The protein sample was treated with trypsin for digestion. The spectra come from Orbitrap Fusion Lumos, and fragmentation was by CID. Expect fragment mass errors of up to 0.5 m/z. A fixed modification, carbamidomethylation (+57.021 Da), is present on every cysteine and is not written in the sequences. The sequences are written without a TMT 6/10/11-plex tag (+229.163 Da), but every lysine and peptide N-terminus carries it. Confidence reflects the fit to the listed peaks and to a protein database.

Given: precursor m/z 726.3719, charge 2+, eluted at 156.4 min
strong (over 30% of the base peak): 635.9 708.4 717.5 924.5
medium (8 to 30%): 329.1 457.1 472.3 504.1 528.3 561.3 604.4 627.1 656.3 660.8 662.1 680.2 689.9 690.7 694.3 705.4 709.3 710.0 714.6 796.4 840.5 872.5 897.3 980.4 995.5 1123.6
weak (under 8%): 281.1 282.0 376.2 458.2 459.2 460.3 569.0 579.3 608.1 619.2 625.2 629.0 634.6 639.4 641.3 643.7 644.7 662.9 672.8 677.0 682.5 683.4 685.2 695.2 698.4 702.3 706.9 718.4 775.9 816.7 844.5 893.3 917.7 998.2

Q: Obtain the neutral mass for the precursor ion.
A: Evaluating 2 × (m/z − 1.00728) gives 1450.729 Da.

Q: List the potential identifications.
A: LEPNLQAQM[Oxidation]Y
Probability: 99%

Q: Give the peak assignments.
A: 717.5 -> precursor-H2O 2+, 924.5 -> b6, 1123.6 -> b8, 656.3 -> y5, 528.3 -> y4, 995.5 -> b7, 796.4 -> b5, 472.3 -> b2, 980.4 -> y8, 457.1 -> y3, 329.1 -> y2, 683.4 -> b4

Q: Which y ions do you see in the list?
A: y2, y3, y4, y5 and y8.